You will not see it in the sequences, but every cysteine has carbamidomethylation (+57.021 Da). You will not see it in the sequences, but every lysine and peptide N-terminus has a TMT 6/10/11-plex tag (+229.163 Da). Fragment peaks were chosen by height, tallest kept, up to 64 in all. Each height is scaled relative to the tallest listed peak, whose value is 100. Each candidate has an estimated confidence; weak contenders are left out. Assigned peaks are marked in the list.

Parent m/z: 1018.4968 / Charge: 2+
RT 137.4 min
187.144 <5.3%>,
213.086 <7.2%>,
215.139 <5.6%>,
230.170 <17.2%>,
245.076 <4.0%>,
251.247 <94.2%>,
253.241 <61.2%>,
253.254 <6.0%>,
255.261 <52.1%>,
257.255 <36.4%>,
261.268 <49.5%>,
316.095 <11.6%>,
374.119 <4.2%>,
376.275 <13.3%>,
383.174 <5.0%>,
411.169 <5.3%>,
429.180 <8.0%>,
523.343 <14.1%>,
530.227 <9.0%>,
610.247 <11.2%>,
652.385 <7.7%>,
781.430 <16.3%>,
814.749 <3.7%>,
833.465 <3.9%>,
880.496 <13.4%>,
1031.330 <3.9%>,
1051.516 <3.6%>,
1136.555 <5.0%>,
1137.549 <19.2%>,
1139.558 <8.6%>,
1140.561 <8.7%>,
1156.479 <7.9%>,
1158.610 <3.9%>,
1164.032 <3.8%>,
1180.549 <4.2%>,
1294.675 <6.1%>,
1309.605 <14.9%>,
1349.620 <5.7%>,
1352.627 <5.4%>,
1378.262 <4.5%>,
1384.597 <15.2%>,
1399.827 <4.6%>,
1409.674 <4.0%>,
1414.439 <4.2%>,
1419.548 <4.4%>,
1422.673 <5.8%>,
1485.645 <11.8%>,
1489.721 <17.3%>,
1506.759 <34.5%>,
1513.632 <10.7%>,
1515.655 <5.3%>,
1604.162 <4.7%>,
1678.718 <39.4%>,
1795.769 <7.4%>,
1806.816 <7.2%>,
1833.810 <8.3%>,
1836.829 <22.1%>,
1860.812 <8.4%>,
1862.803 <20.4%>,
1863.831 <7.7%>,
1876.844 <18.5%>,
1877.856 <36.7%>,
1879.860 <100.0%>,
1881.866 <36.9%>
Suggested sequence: no reliable match

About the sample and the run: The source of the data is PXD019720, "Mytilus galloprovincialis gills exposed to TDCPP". The sample material stems from Mytilus galloprovincialis. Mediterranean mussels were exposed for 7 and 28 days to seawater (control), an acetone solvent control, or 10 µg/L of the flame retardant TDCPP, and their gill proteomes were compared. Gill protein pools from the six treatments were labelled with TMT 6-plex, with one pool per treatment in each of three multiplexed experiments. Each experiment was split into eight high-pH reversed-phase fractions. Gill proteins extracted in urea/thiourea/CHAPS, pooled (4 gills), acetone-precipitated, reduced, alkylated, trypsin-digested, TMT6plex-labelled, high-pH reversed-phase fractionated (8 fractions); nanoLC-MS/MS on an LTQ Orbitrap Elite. Conditions of this sample: run type: fraction series; material: gills; mixed conditions: control, solvent control (acetone) and TDCPP 10 µg/L at 7 and 28 days; extract: high pH reversed-phase peptide fraction; fraction: fraction 1. The sample was digested using trypsin. Spectrometer: LTQ Orbitrap Elite.